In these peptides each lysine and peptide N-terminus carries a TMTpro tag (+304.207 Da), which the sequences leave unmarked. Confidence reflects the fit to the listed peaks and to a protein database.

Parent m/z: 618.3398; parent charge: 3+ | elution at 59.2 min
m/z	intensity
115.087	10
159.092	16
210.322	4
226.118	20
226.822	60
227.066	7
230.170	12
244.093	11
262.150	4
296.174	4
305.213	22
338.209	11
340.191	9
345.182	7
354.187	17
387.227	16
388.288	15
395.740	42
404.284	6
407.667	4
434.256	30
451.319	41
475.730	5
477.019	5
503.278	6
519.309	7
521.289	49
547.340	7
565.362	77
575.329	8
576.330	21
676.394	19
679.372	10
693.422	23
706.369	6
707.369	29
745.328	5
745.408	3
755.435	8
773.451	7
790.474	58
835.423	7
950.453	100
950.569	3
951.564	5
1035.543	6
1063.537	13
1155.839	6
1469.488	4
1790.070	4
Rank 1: ESWQDLPQNK (confidence 0.99)
PTMs: only the fixed ones
Molecular formula: C70[13C]14H131N17[15N]4O25
Error: -0.0 ppm
Explained intensity: 69%
Backbone bonds with an ion: 9 of 9
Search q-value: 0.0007
Measured neutral mass: 1851.998 Da
Order not shown by the fragments: none
Peak identities:
159.09,imm(W)
226.12,internal-PQ
244.09,internal-QD
305.21,whole tag
387.23,y4-NH3^2
395.74,y4^2
434.26,b1
451.32,y1
503.28,b2-H2O
521.29,b2
565.36,y2
676.39,y3-NH3
679.37,a3
693.42,y3
707.37,b3
773.45,y4-NH3
790.47,y4
835.42,b4
950.45,b5
1035.54,a6
1063.54,b6

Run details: Protease: trypsin. Recorded on Orbitrap Fusion Lumos.